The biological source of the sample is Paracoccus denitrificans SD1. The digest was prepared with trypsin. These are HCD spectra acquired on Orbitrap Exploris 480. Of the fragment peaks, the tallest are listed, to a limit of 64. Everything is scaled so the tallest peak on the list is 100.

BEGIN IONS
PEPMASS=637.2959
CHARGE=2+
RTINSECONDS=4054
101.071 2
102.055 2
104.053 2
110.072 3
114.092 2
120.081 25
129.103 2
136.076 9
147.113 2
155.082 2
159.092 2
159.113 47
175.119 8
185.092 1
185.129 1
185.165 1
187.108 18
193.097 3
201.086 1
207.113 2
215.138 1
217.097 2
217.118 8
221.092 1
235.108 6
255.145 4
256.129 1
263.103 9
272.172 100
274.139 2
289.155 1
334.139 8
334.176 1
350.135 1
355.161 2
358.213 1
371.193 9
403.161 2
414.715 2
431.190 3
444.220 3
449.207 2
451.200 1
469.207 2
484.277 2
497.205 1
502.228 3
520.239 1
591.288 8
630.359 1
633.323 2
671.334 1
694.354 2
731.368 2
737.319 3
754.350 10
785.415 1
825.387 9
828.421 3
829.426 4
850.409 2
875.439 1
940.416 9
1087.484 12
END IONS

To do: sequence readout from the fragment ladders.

Taking the precursor at m/z 637.2959 with its charge of 2+, we get a neutral mass of 1272.577 Da.

Start at 19.018 (water plus a proton) and follow the y series from the C-terminus:
y1 175.119: +156.101 = R
y2 272.172: +97.053 = P
y4 444.220: +172.048 = perhaps D + G (order unknown)
y5 591.288: +147.068 = F
y6 754.350: +163.062 = Y
y7 825.387: +71.037 = A
y8 940.416: +115.029 = D
y9 1087.484: +147.068 = F
Subtracting the last y ion from MH+: 186.10 = perhaps S + V (order unknown)

b ladder (N-terminus first), start = proton (1.007):
b2 187.108: +186.101 = perhaps S + V (order unknown)
b3 334.176: +147.068 = F
b4 449.207: +115.031 = D
b5 520.239: +71.032 = A

Result: <186.101>FDAYF<172.048>PR, incomplete where a mass is shown.

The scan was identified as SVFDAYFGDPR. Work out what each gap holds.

SV weighs 186.100, for the gap of 186.101.
GD weighs 172.048, for the gap of 172.048.
Whole peptide: calculated 1272.578 Da, measured 1272.577.

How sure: 0.99
What each peak is: 272.172: y2, 159.113: a2, 120.081: immonium F, 187.108: b2, 1087.484: y9, 754.350: y6, 825.387: y7, 263.103: int(FD), 940.416: y8, 136.076: immonium Y, 334.139: int(FDA), 591.288: y5, 175.119: y1, 235.108: int(AY), 255.145: y2-NH3, 737.319: y6-NH3, 502.228: b5-H2O, 444.220: y4, 431.190: b4-H2O, 207.113: int(AY-CO), 449.207: b4, 497.205: int(FDAY), 520.239: b5, 350.135: int(DAY), 334.176: b3